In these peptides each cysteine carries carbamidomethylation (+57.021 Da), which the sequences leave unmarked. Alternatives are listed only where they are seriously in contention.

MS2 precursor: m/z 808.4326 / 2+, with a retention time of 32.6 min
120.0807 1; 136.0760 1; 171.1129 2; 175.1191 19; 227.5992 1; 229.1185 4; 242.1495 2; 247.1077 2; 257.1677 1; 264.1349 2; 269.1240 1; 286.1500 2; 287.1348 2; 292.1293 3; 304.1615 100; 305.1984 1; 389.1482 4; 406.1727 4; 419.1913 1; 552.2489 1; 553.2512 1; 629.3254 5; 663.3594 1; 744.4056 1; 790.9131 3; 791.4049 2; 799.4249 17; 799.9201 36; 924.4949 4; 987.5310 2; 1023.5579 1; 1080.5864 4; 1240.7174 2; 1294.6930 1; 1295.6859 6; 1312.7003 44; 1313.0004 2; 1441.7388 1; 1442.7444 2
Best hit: QYNLGVGVRPLDER
Chance of being right: 99%
Could also be: nothing close
Modifications: none
Mass error: +1.8 ppm
Share of listed intensity explained: 93%
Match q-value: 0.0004
Protein match: Signal peptide peptidase SppA, 36K type (sppA, Q1D9H3)
Residues: 181-194
Species: Myxococcus xanthus
Fragment assignments:
120.0807 1 (?); 136.0760 1 (imm. Y); 171.1129 2 (int LG); 175.1191 19 (y1); 227.5992 1 (?); 229.1185 4 (int LD); 242.1495 2 (?); 247.1077 2 (?); 257.1677 1 (?); 264.1349 2 (a2); 269.1240 1 (?); 286.1500 2 (y2-H2O); 287.1348 2 (y2-NH3); 292.1293 3 (b2); 304.1615 100 (y2); 305.1984 1 (?); 389.1482 4 (b3-NH3); 406.1727 4 (b3); 419.1913 1 (y3); 552.2489 1 (?); 553.2512 1 (?); 629.3254 5 (y5); 663.3594 1 (?); 744.4056 1 (y13++); 790.9131 3 (?); 791.4049 2 (?); 799.4249 17 (parent-H2O++); 799.9201 36 (parent-NH3++); 924.4949 4 (y8-NH3); 987.5310 2 (b9); 1023.5579 1 (y9-NH3); 1080.5864 4 (y10-NH3); 1240.7174 2 (?); 1294.6930 1 (b12-H2O); 1295.6859 6 (b12-NH3); 1312.7003 44 (b12); 1313.0004 2 (?); 1441.7388 1 (b13); 1442.7444 2 (b13 iso1)

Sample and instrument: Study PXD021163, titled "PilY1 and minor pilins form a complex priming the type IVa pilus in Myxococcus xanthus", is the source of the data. Organism of origin: Myxococcus xanthus DK 1622. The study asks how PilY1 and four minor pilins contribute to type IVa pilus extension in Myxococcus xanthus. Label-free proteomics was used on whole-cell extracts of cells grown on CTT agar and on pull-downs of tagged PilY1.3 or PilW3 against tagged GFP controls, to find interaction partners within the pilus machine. Conditions of this sample: strain: DK1622 derivative. Peptides were generated by digestion with trypsin. Mass spectrometer used: Q Exactive.